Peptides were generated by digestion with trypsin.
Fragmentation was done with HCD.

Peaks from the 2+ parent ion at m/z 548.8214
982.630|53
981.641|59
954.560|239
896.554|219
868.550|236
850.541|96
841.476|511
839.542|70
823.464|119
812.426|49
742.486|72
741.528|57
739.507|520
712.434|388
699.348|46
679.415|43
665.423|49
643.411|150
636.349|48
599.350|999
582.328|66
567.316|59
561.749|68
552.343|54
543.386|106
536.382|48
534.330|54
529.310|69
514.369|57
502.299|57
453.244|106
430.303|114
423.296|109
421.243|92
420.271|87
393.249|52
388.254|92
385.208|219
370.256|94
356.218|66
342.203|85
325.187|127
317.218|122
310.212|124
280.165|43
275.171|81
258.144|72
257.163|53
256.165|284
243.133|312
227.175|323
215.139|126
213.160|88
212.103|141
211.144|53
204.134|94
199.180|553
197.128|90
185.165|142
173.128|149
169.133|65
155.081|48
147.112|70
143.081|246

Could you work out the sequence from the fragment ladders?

The precursor, m/z 548.8214 with charge state 2+, has neutral mass 1095.628 Da.

Stepping through the y ions from the C-terminus, beginning from water plus a proton (19.018):
y1 147.112: +128.094 = K
y2 275.171: +128.059 = Q
y3 388.254: +113.083 = L/I
y4 502.299: +114.045 = N
y5 599.350: +97.051 = P
y6 712.434: +113.084 = L/I
y7 841.476: +129.042 = E
y8 954.560: +113.084 = L/I
From the last y ion to the intact peptide (MH+): 142.08 = a gap consistent with A + A

Start at 1.007 (a proton) and follow the b series from the N-terminus:
b(n) 143.081: +142.074 = a gap consistent with A + A
b(n) 256.165: +113.084 = L/I
b(n) 385.208: +129.043 = E

Putting the steps together: {142.074}LELPNLQK. This is not a full sequence. L stands for leucine or isoleucine, which have the same mass.

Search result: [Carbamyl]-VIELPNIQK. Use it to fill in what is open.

The gap of 142.074 is [Carbamyl]-V, calculated 142.074.
Total: 1095.629 Da calculated, 1095.628 Da from the precursor.

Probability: 99%
Matched peaks:
* 599.350 = y5
* 841.476 = y7
* 712.434 = y6
* 256.165 = b2
* 143.081 = b1
* 954.560 = y8
* 385.208 = b3
* 325.187 = internal-LPN
* 823.464 = y7-H2O
* 453.244 = internal-PNIQ
* 421.243 = y7^2+
* 388.254 = y3
* 275.171 = y2
* 258.144 = y2-NH3
* 147.112 = y1
* 356.218 = internal-IEL
* 582.328 = y5-NH3
* 502.299 = y4
* 257.163 = y2-H2O